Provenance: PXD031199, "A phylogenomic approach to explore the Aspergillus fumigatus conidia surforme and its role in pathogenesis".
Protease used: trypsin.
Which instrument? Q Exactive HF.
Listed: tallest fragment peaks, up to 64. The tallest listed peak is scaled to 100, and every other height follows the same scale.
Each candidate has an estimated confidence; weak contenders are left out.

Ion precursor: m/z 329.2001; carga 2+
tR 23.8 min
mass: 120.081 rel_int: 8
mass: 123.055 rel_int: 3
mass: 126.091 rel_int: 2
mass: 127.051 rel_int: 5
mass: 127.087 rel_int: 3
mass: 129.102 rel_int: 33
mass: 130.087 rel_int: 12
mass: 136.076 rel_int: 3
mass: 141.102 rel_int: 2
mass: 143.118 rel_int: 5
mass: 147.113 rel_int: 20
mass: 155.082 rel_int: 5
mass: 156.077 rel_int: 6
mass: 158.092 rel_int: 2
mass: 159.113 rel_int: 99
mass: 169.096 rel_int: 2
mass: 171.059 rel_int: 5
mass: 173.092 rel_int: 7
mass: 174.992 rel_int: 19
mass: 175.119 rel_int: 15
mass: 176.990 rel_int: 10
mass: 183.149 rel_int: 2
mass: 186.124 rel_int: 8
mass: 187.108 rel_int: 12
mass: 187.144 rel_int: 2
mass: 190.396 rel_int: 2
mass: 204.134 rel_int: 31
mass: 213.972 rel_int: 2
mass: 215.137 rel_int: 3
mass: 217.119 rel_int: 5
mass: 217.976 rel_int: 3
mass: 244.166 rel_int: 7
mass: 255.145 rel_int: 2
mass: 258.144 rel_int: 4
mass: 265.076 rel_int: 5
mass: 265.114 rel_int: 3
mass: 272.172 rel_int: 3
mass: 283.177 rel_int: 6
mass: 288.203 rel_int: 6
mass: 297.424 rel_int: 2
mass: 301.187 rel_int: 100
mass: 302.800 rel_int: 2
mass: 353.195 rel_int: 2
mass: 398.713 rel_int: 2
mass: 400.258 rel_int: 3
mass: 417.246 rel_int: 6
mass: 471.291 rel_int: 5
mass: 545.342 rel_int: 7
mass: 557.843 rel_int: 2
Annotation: 147.113 [y_1], 204.134 [y_2], 301.187 [y_3], 400.258 [y_4], 471.291 [y_5], 187.108 [b_2], 258.144 [b_3], 129.102 [y_1-H2O], 130.087 [y_1-NH3], 186.124 [y_2-H2O], 283.177 [y_3-H2O], 169.096 [b_2-H2O], 159.113 [a_2], 127.087 [int. PG-CO], 155.082 [int. PG]
Top candidate: SVAVPGK - 95%
Molecular formula: C29H52N8O9; Error: -0.1 ppm; Share of listed intensity explained: 69%; Cleavages seen: 5 of 6; Neutral mass: 656.386 Da